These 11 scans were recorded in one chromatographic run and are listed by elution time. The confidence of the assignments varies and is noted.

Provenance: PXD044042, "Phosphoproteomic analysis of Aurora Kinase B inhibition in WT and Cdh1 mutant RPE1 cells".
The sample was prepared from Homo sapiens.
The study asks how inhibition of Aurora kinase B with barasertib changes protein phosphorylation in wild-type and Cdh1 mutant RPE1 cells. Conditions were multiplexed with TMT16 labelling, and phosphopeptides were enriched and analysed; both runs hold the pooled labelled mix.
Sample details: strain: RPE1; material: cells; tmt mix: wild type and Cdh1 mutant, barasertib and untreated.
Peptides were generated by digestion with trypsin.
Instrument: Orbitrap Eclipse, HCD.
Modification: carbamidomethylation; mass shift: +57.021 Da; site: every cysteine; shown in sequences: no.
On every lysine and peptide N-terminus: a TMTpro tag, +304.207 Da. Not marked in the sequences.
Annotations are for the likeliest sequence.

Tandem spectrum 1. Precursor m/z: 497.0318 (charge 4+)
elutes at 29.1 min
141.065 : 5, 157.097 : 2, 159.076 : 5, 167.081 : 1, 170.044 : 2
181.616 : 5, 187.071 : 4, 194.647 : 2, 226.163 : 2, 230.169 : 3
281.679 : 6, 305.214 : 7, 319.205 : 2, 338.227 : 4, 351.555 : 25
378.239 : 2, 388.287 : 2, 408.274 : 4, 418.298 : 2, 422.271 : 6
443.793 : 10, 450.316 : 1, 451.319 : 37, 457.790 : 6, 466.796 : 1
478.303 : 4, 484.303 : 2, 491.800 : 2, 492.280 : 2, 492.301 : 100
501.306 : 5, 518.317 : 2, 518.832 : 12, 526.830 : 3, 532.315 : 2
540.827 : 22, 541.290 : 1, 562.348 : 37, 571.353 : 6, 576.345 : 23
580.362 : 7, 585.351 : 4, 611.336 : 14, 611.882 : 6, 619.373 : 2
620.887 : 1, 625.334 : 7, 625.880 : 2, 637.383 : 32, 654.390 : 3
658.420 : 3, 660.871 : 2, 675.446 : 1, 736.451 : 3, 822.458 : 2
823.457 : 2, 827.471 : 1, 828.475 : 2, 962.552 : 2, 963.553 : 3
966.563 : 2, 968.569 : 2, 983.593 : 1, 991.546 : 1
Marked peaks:
mz,ion
492.301,b7-H3PO4^2
562.348,y2-H2O
451.319,y1
637.383,y3
576.345,b9-H3PO4^2
540.827,b8-H3PO4^2
625.334,b9^2
580.362,y2
305.214,cleaved tag
422.271,b5^2
281.679,y2-H2O^2
457.790,b6^2
159.076,GE-CO internal
187.071,GE internal
338.227,b3^2
736.451,y4
658.420,b3-NH3
654.390,b11-H3PO4^2
226.163,y1^2
619.373,y3-H2O
625.880,b10-H3PO4^2
378.239,b4-NH3^2
418.298,b1
157.097,VG internal
541.290,b7^2
675.446,b3
983.593,b7-H3PO4
Possible peptides:
  LTRPAAS(ph)PAVGEK (confident, 99%)
Error: -1.1 ppm; Bonds covered: 9 of 12

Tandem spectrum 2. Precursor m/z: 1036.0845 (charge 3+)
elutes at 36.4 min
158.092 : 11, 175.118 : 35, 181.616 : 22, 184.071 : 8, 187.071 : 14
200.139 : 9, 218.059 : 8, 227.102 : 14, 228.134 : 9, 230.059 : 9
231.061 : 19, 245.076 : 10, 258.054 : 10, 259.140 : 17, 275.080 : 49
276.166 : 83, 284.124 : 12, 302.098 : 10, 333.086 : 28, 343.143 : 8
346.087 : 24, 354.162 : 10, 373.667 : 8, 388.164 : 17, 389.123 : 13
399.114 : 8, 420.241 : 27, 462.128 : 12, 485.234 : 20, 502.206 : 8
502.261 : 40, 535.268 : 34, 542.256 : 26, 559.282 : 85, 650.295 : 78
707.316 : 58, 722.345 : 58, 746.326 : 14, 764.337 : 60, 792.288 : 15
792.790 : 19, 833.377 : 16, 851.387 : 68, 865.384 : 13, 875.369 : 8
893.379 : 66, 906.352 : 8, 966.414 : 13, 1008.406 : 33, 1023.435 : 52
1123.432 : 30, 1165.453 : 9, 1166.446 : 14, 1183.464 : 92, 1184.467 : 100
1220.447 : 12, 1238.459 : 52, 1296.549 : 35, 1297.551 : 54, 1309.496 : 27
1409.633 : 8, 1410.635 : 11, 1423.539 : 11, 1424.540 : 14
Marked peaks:
mz,ion
1184.467,y10 M+1
1183.464,y10
559.282,y5
276.166,y2
650.295,b3
851.387,y7
893.379,b6
764.337,b5
707.316,b4
722.345,y6
1297.551,y11 M+1
1023.435,y9
1238.459,b9
275.080,NC internal
502.261,y4
1296.549,y11
175.118,y1
535.268,b2
1008.406,b7
1123.432,b8
333.086,CGD internal
420.241,b1
1309.496,b10
542.256,y5-NH3
346.087,DDD internal
485.234,y4-NH3
231.061,DD internal
259.140,y2-NH3
388.164,CNL internal
833.377,y7-H2O
227.102,PE internal
1166.446,y10-NH3
187.071,GE internal
746.326,b5-H2O
1424.540,b11 M+1
389.123,NCN internal
865.384,a6
966.414,y8
462.128,CGDE internal
1220.447,b9-H2O
284.124,GPE internal
1423.539,b11
1410.635,y12 M+1
158.092,y1-NH3
302.098,GED internal
245.076,ED internal
200.139,NL-CO internal
1165.453,y10-H2O
228.134,NL internal
502.206,NCNL internal
218.059,CG internal
875.369,b6-H2O
1409.633,y12
Possible peptides:
  DDDGGEDDDANCNLICGDEYGPETR (confident, 99%)
Error: -1.8 ppm; Bonds covered: 22 of 24

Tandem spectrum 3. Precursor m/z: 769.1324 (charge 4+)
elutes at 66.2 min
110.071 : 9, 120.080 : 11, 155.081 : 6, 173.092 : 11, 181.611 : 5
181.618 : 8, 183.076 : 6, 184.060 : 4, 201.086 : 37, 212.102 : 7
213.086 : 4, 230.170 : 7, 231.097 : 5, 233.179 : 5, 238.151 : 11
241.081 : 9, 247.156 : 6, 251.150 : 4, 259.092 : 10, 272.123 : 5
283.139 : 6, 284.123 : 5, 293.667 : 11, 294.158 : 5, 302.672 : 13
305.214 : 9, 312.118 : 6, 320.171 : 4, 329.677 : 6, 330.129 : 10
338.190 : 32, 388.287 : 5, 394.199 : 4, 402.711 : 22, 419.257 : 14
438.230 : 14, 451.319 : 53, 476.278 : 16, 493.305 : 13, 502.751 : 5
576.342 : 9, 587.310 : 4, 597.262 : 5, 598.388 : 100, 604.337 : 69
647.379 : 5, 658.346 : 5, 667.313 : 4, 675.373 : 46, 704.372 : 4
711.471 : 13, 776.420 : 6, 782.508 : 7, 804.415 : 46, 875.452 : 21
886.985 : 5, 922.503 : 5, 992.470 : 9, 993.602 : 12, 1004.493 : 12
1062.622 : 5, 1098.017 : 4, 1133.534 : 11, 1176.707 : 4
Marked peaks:
mz,ion
598.388,y2
604.337,b3
451.319,y1
675.373,b4
804.415,b5
201.086,AE internal
875.452,b6
476.278,b2
419.257,b1
711.471,y3
993.602,y6
1004.493,b7
173.092,AT internal
1133.534,b8
120.080,Imm-F
259.092,EE internal
330.129,EAE internal
305.214,cleaved tag
110.071,Imm-H
576.342,a3
241.081,EE-H2O internal
782.508,y4
212.102,PN internal
283.139,PNA internal
312.118,EAE-H2O internal
155.081,AT-H2O internal
776.420,a5
183.076,AE-H2O internal
647.379,a4
1062.622,y7-H3PO4
272.123,AEA internal
658.346,b4-NH3
231.097,TE internal
587.310,b3-NH3
213.086,TE-H2O internal
251.150,HI internal
Possible peptides:
  NGQAEAEEATEQTHIS(ph)PNAIFK (fairly confident, 90%)
Error: -1.5 ppm; Bonds covered: 13 of 21

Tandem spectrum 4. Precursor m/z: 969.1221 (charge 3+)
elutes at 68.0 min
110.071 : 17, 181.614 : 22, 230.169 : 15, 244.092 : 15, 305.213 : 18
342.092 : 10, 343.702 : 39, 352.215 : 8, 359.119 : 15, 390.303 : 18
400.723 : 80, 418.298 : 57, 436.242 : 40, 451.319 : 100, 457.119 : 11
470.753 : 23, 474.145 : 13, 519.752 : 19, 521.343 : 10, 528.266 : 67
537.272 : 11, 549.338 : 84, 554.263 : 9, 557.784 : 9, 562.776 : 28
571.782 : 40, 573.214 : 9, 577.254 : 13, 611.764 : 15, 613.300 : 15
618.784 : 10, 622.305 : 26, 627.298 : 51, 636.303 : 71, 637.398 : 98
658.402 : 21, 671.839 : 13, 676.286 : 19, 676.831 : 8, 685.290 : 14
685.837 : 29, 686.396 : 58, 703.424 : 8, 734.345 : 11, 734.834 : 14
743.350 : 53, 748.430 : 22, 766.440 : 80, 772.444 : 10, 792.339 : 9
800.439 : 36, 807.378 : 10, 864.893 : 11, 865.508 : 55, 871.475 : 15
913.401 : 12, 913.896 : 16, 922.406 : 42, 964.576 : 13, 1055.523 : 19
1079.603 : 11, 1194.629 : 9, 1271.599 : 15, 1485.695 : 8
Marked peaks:
mz,ion
451.319,y1
637.398,y2
549.338,b2
766.440,y3
400.723,b4^2
636.303,b9-H3PO4^2
528.266,b7-H3PO4^2
686.396,b3
418.298,b1
865.508,y4
743.350,b11-H3PO4^2
922.406,b14-H3PO4^2
436.242,b5^2
571.782,b8-H3PO4^2
343.702,b3^2
800.439,b4
685.837,b10-H3PO4^2
470.753,b6-H3PO4^2
748.430,y3-H2O
658.402,a3
1055.523,b7-H3PO4
676.286,b9-H2O^2
305.213,cleaved tag
390.303,a1
110.071,Imm-H
871.475,b5
1271.599,b9-H3PO4
611.764,b8-H2O^2
244.092,DQ internal
359.119,DQD internal
685.290,b9^2
577.254,b7^2
474.145,DQDD internal
964.576,y5
864.893,b13-H3PO4^2
1079.603,y6
807.378,b12-H3PO4^2
772.444,a4
521.343,a2
792.339,b11^2
1194.629,y7
1485.695,b11-H3PO4
Possible peptides:
  LMHNAS(ph)DSEVDQDDVVEWK (confident, 99%)
Error: -1.8 ppm; Bonds covered: 15 of 18

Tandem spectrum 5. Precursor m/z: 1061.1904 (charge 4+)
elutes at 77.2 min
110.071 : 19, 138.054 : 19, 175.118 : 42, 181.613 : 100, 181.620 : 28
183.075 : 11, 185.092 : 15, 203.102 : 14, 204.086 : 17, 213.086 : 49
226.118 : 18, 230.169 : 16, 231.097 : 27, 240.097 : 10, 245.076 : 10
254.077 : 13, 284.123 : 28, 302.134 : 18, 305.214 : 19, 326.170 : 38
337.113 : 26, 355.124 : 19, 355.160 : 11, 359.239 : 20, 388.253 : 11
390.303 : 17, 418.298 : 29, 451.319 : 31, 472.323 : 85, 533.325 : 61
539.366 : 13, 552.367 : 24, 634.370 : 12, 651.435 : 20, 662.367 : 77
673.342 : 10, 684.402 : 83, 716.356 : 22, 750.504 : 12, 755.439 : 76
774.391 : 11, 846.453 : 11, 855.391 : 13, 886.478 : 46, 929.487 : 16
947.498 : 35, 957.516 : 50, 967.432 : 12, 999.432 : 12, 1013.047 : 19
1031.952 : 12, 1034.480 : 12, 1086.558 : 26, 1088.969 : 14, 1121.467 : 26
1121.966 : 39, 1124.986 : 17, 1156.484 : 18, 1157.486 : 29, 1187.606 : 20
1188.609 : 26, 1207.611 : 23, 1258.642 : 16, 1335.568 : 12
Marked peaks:
mz,ion
472.323,y4
684.402,y6
662.367,b3
755.439,y7
533.325,b2
957.516,y9
213.086,PD internal
886.478,y8
175.118,y1
326.170,PDI internal
947.498,b6
418.298,b1
284.123,APD internal
231.097,TE internal
1188.609,y11 M+1
1086.558,y10
1207.611,b8
716.356,b10^2
1187.606,y11
359.239,y3
305.214,cleaved tag
110.071,Imm-H
1156.484,b18^2
302.134,TEA internal
390.303,a1
929.487,b6-H2O
1258.642,y12
185.092,PS internal
203.102,TE-CO internal
855.391,b12^2
634.370,a3
846.453,b5
245.076,DE internal
Possible peptides:
  IDEPSTPYHSM(ox)MGDDEDACS(ph)DTEATEAMAPDILAR (doubtful, 35%)
  IDEPSTPYHSMM(ox)GDDEDACS(ph)DTEATEAMAPDILAR (doubtful, 35%)
  IDEPSTPYHSM(ox)MGDDEDACSDT(ph)EATEAMAPDILAR (doubtful, 30%)
Positional isomers that this scan does not fully resolve.

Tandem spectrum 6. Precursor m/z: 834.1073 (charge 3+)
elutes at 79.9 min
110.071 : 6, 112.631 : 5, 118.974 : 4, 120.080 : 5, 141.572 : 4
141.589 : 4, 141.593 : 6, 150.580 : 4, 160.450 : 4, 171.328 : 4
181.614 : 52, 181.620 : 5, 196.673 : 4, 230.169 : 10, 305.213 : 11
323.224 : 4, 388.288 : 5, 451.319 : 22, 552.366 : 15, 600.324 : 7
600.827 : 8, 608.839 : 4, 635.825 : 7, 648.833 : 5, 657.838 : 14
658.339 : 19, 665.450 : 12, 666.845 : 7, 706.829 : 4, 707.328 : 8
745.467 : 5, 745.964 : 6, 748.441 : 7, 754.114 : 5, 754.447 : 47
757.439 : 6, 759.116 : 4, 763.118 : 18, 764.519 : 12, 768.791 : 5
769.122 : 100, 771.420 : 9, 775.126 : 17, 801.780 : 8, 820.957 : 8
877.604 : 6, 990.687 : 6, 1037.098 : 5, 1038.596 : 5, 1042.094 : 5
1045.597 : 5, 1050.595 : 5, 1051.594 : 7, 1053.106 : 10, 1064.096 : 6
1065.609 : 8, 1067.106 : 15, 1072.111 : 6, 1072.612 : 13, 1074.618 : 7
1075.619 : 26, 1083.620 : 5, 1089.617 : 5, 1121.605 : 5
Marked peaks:
mz,ion
451.319,y1
552.366,y2
665.450,y3
764.519,y4
305.213,cleaved tag
877.604,y5
745.964,y10^2 M+1
990.687,y6
745.467,y10^2
706.829,b9-H3PO4^2
Possible peptides:
  S(ph)TS(ph)RDRLDDIIVLTK (tentative, 40%)
  S(ph)T(ph)SRDRLDDIIVLTK (doubtful, 25%)
  ST(ph)S(ph)RDRLDDIIVLTK (doubtful, 20%)
Positional isomers that this scan does not fully resolve.

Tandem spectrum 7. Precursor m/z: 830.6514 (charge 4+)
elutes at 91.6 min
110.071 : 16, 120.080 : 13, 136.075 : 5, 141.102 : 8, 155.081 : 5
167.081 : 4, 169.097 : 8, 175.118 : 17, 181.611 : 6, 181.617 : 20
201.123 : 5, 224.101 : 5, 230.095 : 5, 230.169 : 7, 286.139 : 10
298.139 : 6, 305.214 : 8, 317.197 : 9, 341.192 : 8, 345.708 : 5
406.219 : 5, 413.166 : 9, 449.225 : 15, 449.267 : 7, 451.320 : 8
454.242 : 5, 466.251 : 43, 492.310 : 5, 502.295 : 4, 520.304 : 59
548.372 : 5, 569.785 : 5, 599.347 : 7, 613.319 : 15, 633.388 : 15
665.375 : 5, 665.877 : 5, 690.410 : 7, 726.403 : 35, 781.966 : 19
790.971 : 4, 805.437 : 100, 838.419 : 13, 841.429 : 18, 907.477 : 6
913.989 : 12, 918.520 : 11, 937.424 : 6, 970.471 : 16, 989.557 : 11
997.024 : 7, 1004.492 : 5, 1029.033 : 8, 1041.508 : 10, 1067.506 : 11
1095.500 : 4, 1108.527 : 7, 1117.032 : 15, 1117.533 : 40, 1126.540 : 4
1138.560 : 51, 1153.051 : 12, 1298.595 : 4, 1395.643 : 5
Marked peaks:
mz,ion
805.437,b6
520.304,b3
1138.560,y10
466.251,y4
726.403,y6
841.429,y7
175.118,y1
970.471,y8
110.071,Imm-H
633.388,b4
613.319,y5
1117.032,y20-H3PO4^2
449.225,y4-NH3
120.080,Imm-F
913.989,b16-H3PO4^2
918.520,b7
989.557,b8
1041.508,y9
286.139,LGD internal
413.166,PAED internal
169.097,AP internal
305.214,cleaved tag
341.192,PSR internal
141.102,AP-CO internal
449.267,b2
690.410,b5
298.139,PAE internal
492.310,a3
569.785,y10^2
155.081,PG internal
665.877,b11^2 M+1
665.375,b11^2
1395.643,y12
1298.595,y11
502.295,b3-H2O
Possible peptides:
  GSALGDLAPSRPPSFS(ph)PCPAEDLFPGHR (leaning, 70%)
  GSALGDLAPSRPPS(ph)FSPCPAEDLFPGHR (doubtful, 25%)
  GSALGDLAPS(ph)RPPSFSPCPAEDLFPGHR (doubtful, 5%)
Positional isomers that this scan does not fully resolve.

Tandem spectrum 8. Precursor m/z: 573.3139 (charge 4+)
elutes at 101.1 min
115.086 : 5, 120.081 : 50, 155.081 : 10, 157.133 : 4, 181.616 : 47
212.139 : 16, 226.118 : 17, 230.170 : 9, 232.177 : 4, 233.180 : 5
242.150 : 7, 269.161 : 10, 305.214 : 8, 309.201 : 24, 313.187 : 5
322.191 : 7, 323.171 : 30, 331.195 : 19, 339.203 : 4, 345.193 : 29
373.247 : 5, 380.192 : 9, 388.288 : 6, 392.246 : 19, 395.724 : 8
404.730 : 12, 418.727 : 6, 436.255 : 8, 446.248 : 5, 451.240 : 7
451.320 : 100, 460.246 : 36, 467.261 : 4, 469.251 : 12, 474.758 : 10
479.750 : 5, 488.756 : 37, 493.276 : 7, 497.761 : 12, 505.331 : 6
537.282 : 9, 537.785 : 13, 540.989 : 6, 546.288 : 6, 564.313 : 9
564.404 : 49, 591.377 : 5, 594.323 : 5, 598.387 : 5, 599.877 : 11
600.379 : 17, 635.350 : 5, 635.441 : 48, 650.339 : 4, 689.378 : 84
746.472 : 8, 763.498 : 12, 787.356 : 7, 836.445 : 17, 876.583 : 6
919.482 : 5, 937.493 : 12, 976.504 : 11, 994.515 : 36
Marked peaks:
mz,ion
451.320,y1
689.378,b4-H3PO4
120.081,Imm-F
564.404,y2
635.441,y3
994.515,b7-H3PO4
323.171,PPQ internal
392.246,b1
226.118,PQ internal
836.445,b5-H3PO4
763.498,y4
937.493,b6-H3PO4
599.877,y8^2
155.081,GP internal
564.313,PPQLQ internal
380.192,GPPQ internal
305.214,cleaved tag
436.255,PPQL internal
746.472,y4-NH3
787.356,b4
242.150,QL internal
876.583,y5
505.331,b2
313.187,LQA internal
635.350,PPQLQA internal
467.261,PQLQ internal
339.203,PQL internal
Possible peptides:
  SLS(ph)DFTGPPQLQALK (confident, 99%)
Error: -0.1 ppm; Bonds covered: 9 of 14

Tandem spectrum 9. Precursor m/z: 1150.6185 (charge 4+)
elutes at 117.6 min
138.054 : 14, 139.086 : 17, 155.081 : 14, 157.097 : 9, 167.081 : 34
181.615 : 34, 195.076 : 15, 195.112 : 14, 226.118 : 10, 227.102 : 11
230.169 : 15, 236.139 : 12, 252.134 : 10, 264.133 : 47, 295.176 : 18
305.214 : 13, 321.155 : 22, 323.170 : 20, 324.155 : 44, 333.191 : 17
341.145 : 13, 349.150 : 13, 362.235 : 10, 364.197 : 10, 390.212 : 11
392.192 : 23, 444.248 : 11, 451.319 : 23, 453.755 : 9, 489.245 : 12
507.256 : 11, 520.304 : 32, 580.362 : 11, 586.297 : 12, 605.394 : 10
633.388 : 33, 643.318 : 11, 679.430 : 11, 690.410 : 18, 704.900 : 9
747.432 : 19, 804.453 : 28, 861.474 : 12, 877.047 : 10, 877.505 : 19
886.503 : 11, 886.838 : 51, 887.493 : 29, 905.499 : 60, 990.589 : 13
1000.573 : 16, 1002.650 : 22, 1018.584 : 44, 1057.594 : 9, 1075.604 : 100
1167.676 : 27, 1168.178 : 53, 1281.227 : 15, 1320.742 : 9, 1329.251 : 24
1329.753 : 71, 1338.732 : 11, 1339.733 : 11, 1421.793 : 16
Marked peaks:
mz,ion
1075.604,b10
1329.753,y21^2 M+1
905.499,b8
1168.178,y18^2 M+1
324.155,PPE internal
1018.584,b9
633.388,b4
520.304,b3
887.493,b8-H2O
804.453,b7
1167.676,y18^2
1329.251,y21^2
451.319,y1
1002.650,y6
323.170,PPGA internal
877.505,a8
747.432,b6
690.410,b5
1000.573,b9-H2O
155.081,GP internal
195.112,PP internal
990.589,a9
341.145,EPGG internal
305.214,cleaved tag
679.430,y3
580.362,y2
1339.733,b13-H3PO4 M+1
1338.732,b13-H3PO4
227.102,PE internal
507.256,PPGAPS internal
886.503,y21^3
605.394,a4
252.134,GPP internal
226.118,PGA internal
362.235,b1
1320.742,y21-NH3^2
1057.594,b10-H2O
Possible peptides:
  GGTLGGGTLGPPS(ph)PPGAPSPPEPGGEIELVFRPHPLLVEK (tentative, 55%)
  GGTLGGGTLGPPSPPGAPS(ph)PPEPGGEIELVFRPHPLLVEK (doubtful, 35%)
Positional isomers that this scan does not fully resolve.

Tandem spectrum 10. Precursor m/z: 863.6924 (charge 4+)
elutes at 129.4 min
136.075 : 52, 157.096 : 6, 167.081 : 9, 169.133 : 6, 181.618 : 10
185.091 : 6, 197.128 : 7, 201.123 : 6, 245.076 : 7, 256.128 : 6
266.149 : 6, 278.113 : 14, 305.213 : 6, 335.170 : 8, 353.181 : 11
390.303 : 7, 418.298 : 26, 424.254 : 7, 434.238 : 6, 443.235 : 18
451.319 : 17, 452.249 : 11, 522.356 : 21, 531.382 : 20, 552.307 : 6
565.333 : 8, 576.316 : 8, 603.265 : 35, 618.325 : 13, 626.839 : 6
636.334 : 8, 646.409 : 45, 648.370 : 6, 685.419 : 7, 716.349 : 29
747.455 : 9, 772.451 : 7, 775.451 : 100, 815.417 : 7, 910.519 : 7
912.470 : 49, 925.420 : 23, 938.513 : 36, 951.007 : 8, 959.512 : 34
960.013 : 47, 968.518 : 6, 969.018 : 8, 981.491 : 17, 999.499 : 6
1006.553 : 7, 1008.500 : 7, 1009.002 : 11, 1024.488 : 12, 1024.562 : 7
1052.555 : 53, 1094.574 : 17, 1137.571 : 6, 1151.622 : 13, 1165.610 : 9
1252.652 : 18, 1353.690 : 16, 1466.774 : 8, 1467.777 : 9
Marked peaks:
mz,ion
775.451,b4
1052.555,b6
136.075,Imm-Y
912.470,y8
960.013,y19-H3PO4^2 M+1
646.409,b3
938.513,b5
603.265,y5
959.512,y19-H3PO4^2
716.349,y6
418.298,b1
531.382,b2
443.235,y4
1094.574,y10-H3PO4
981.491,y9-H3PO4
1353.690,y13-H3PO4
278.113,YN internal
1151.622,b7
452.249,PPGTV internal
1009.002,y19^2 M+1
353.181,PPGT internal
747.455,a4
1165.610,y11-H3PO4
1467.777,y14-H3PO4 M+1
167.081,PS-H2O internal
1466.774,y14-H3PO4
565.333,PPGTVL internal
815.417,y7
910.519,a5
245.076,DE internal
390.303,a1
1008.500,y19^2
1024.562,a6
197.128,PV internal
157.096,PS-CO internal
305.213,cleaved tag
256.128,PGT internal
201.123,VT internal
999.499,y19-H2O^2
169.133,PV-CO internal
185.091,PS internal
Possible peptides:
  LLDEYNVTPSPPGTVLTSALS(ph)PVICGPNR (confident, 98%)
Error: -0.7 ppm; Bonds covered: 13 of 28
Apparently also in the isolation window: FDENDVITCFANFESDEVELSYAK (4+, m/z 863.42): y1 451.319, y2 522.356, y3 685.419, y4 772.451, b5 925.420, b6 1024.488, b7 1137.571

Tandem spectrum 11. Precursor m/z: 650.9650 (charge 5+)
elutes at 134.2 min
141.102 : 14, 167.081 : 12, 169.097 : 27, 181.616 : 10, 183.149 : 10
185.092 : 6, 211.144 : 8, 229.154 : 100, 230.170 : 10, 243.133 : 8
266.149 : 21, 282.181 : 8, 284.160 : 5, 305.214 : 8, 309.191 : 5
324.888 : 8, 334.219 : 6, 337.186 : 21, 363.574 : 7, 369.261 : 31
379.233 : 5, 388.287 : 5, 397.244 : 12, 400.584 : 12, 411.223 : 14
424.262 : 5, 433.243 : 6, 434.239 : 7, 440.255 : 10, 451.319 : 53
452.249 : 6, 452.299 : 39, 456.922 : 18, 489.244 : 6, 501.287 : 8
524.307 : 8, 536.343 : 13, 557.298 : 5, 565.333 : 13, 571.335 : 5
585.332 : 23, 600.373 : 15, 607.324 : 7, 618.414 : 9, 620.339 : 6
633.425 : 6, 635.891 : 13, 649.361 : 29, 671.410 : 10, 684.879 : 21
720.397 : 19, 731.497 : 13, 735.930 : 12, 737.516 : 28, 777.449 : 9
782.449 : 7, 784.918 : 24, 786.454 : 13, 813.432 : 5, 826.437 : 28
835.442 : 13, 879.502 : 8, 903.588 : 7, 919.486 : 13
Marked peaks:
mz,ion
229.154,y2
452.299,b3-H3PO4^2
369.261,b1^2
649.361,b6^2
826.437,b10-H2O^2
737.516,b1
169.097,PA internal
784.918,b9^2
585.332,b5^2
684.879,b7^2
337.186,PAPA internal
266.149,PAP internal
720.397,b8^2
600.373,b6-H3PO4^2
141.102,PA-CO internal
411.223,PALE internal
635.891,b7-H3PO4^2
565.333,y6
919.486,b12^2
536.343,b5-H3PO4^2
786.454,b10-H3PO4^2
835.442,b10^2
735.930,b9-H3PO4^2
167.081,PS-H2O internal
397.244,y4
671.410,b8-H3PO4^2
282.181,y3-H2O
211.144,y2-H2O
305.214,cleaved tag
243.133,LE internal
524.307,PALEL internal
501.287,b3^2
434.239,PAPAP internal
903.588,b3-H3PO4
452.249,PSVPA internal
185.092,PS internal
284.160,PSV internal
379.233,y4-H2O
Possible peptides:
  KPS(ph)PAQAAETPALELPLPSVPAPAPL (fairly confident, 90%)
Error: -0.8 ppm; Bonds covered: 12 of 25